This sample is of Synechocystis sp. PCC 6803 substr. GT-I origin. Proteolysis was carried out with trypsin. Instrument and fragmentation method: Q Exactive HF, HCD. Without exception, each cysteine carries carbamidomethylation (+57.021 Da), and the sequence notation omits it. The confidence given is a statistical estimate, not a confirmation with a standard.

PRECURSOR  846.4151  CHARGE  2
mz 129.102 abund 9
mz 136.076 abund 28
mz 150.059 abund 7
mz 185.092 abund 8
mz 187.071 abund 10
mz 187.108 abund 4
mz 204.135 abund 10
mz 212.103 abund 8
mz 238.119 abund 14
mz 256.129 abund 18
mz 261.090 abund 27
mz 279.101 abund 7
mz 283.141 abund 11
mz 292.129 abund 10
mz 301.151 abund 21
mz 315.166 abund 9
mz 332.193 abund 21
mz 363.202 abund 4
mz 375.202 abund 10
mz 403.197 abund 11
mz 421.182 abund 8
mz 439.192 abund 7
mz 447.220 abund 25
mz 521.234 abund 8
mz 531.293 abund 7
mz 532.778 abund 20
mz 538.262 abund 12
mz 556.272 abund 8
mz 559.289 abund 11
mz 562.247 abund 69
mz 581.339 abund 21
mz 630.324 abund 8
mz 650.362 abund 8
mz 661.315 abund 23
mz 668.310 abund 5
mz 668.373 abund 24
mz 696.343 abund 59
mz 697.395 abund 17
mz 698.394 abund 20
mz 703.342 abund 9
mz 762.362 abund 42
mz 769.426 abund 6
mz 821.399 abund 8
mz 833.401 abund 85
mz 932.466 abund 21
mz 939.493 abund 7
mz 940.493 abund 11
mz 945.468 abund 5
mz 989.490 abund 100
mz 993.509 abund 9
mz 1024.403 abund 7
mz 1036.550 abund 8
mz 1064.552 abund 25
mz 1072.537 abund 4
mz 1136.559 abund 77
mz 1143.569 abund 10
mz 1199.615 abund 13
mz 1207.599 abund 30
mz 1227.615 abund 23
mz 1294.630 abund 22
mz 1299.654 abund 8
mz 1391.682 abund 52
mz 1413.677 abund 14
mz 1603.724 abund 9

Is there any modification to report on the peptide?
Yes; deamidation on N13.

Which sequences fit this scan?
VSNPSAFGVATVN[+0.9840]DQGK
Estimated confidence: 99%

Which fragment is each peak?
129.102 = y1-H2O, 185.092 = internal-PS, 187.108 = b2, 204.135 = y2, 212.103 = internal-NP, 238.119 = internal-PSA-H2O, 256.129 = internal-PSA, 283.141 = b3-H2O, 301.151 = b3, 315.166 = y3-NH3, 332.193 = y3, 375.202 = internal-AFGV, 403.197 = internal-PSAF, 447.220 = y4, 538.262 = b6-H2O, 556.272 = b6, 559.289 = internal-PSAFGV, 562.247 = y5, 661.315 = y6, 696.343 = y14++, 703.342 = b7, 762.362 = y7, 833.401 = y8, 932.466 = y9, 989.490 = y10, 1136.559 = y11, 1207.599 = y12, 1294.630 = y13, 1391.682 = y14

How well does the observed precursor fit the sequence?
The mass error is -0.3 ppm, as the calculated m/z is 846.4154.

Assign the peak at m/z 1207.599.
m/z 1207.599: y12, the last 12 residues (AFGVATVNDQGK), charge 1+.